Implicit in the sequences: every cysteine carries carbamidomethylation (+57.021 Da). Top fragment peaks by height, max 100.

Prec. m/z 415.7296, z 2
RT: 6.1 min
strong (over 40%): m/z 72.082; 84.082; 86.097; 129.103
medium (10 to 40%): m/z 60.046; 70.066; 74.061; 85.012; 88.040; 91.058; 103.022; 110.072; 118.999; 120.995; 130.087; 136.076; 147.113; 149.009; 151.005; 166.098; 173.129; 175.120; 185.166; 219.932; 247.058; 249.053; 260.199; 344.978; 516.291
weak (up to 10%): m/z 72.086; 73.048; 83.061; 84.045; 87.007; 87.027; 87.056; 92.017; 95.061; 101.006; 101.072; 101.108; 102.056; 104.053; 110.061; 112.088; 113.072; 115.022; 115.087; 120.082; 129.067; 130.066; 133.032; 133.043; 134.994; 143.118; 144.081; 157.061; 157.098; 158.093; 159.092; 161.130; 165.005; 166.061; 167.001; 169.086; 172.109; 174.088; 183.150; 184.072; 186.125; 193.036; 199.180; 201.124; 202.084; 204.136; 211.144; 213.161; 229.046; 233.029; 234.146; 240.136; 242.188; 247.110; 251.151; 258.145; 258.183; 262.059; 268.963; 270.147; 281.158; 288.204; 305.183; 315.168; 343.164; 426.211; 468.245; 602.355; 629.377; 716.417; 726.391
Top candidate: NSLVNQR - 80%
Precursor neutral mass: 829.445 Da
Annotation:
immonium S	60.05
immonium V	72.08
immonium Q-NH3	84.05
immonium L/I	86.10
a1	87.06
immonium Q	101.07
immonium R-NH3	112.09
y1-NH3	158.09
a2	174.09
y1	175.12
b2-H2O	184.07
b2	202.08
b3	315.17
y4	516.29
y5	629.38

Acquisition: Species listed for the study: Candidatus Kuenenia stuttgartensis and Candidatus Brocadia sapporoensis. The sample: material: enrichment culture biomass. Proteolysis: trypsin. Fragmentation by HCD; spectra measured on Q Exactive.